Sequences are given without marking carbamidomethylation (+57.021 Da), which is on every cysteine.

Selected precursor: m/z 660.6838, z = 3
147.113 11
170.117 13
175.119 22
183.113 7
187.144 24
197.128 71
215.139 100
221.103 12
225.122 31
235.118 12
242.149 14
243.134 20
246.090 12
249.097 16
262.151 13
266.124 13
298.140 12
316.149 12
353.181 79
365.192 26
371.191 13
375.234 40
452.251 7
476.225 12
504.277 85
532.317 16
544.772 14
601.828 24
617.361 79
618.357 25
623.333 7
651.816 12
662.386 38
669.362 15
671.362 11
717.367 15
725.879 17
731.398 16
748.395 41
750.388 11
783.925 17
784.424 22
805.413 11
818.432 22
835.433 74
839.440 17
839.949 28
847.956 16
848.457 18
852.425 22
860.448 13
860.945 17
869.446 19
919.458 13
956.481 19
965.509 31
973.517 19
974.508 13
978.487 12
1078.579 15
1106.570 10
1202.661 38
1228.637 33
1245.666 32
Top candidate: EIQVQHPAAK[Carbamyl]SMIEISR
Reliability: 0.99
Mass error: +1.9 ppm; Intensity explained: 51%; Bonds covered: 11 of 16; Source protein: T-complex protein 1 subunit gamma (CCT3, P49368); Protein positions: 69-85; Neutral mass: 1979.030 Da; Order not shown by the fragments: E1-I2, V4-H6, P7-A9
Fragment annotation:
147.113 11 n/a
170.117 13 n/a
175.119 22 y1+
183.113 7 n/a
187.144 24 n/a
197.128 71 n/a
215.139 100 a2+
221.103 12 n/a
225.122 31 b2-H2O+
235.118 12 int. HP
242.149 14 int. IQ
243.134 20 b2+
246.090 12 n/a
249.097 16 n/a
262.151 13 y2+
266.124 13 int. QH
298.140 12 n/a
316.149 12 n/a
353.181 79 b3-H2O+
365.192 26 int. VQH
371.191 13 b3+
375.234 40 y3+
452.251 7 b4-H2O+
476.225 12 n/a
504.277 85 y4+
532.317 16 n/a
544.772 14 n/a
601.828 24 n/a
617.361 79 y5+
618.357 25 n/a
623.333 7 y11++
651.816 12 n/a
662.386 38 n/a
669.362 15 n/a
671.362 11 n/a
717.367 15 b6-H2O+
725.879 17 n/a
731.398 16 n/a
748.395 41 y6+
750.388 11 n/a
783.925 17 n/a
784.424 22 n/a
805.413 11 n/a
818.432 22 n/a
835.433 74 y7+
839.440 17 n/a
839.949 28 n/a
847.956 16 n/a
848.457 18 n/a
852.425 22 n/a
860.448 13 y15-H2O++
860.945 17 y15-NH3++
869.446 19 n/a
919.458 13 n/a
956.481 19 n/a
965.509 31 n/a
973.517 19 n/a
974.508 13 b9+
978.487 12 n/a
1078.579 15 n/a
1106.570 10 n/a
1202.661 38 n/a
1228.637 33 y11-NH3+
1245.666 32 y11+

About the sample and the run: Material from Homo sapiens was analysed. Recorded for this sample: strain: LoVo. Protease for the digest: trypsin. Precursor fragmentation: HCD.